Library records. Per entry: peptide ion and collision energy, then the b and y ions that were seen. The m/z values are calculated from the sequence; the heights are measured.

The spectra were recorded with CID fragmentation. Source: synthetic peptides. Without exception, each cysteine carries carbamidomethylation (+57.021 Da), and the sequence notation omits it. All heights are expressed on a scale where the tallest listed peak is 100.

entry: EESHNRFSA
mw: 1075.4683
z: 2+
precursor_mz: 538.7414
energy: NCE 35
177.087, 5.05 = y2 | 240.632, 10.10 = y4(2+) | 259.092, 7.07 = b2 | 324.155, 6.06 = y3 | 346.124, 2.02 = b3 | 366.183, 26.27 = y6(2+) | 377.167, 4.04 = b6(2+) | 409.699, 98.00 = y7(2+)
450.702, 34.35 = b7(2+) | 474.220, 19.19 = y8(2+) | 480.257, 35.35 = y4 | 483.183, 16.16 = b4 | 494.218, 100.00 = b8(2+) | 594.299, 55.57 = y5 | 597.226, 5.05 = b5 | 731.358, 17.18 = y6
753.327, 10.10 = b6 | 818.390, 28.27 = y7 | 900.396, 5.05 = b7
$$$$

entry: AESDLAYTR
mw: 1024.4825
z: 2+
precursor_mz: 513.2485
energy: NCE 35
175.119, 5.00 = y1 | 201.087, 34.01 = b2 | 276.167, 18.01 = y2 | 288.119, 7.00 = b3 | 369.693, 2.00 = y6(2+) | 403.146, 9.00 = b4 | 413.209, 5.00 = y7(2+) | 439.230, 49.00 = y3
477.730, 6.00 = y8(2+) | 510.267, 4.00 = y4 | 587.267, 29.00 = b6 | 623.351, 15.00 = y5 | 738.378, 11.00 = y6 | 750.330, 11.00 = b7 | 825.410, 100.00 = y7 | 851.378, 3.00 = b8
$$$$

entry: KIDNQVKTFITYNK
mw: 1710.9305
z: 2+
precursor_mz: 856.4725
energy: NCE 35
261.156, 10.00 = y2 | 357.213, 17.00 = b3 | 424.219, 18.01 = y3 | 464.267, 1.00 = b8(2+) | 471.256, 7.00 = b4 | 507.785, 5.00 = y8(2+) | 525.267, 47.00 = y4 | 537.801, 3.00 = b9(2+)
594.343, 3.00 = b10(2+) | 599.315, 6.00 = b5 | 621.348, 4.00 = y10(2+) | 638.351, 17.00 = y5 | 644.867, 6.00 = b11(2+) | 678.370, 20.00 = y11(2+) | 698.383, 36.01 = b6 | 726.398, 13.00 = b12(2+)
735.883, 58.98 = y12(2+) | 783.420, 56.01 = b13(2+) | 785.419, 27.00 = y6 | 792.425, 100.00 = y13(2+) | 826.478, 34.01 = b7 | 886.467, 43.99 = y7 | 927.526, 9.00 = b8 | 1014.562, 56.98 = y8
1074.594, 18.99 = b9 | 1113.630, 32.01 = y9 | 1187.678, 70.02 = b10 | 1241.689, 11.00 = y10 | 1288.726, 28.00 = b11 | 1355.732, 39.99 = y11 | 1451.789, 29.00 = b12 | 1470.759, 11.00 = y12
1565.832, 4.00 = b13 | 1583.843, 5.00 = y13
$$$$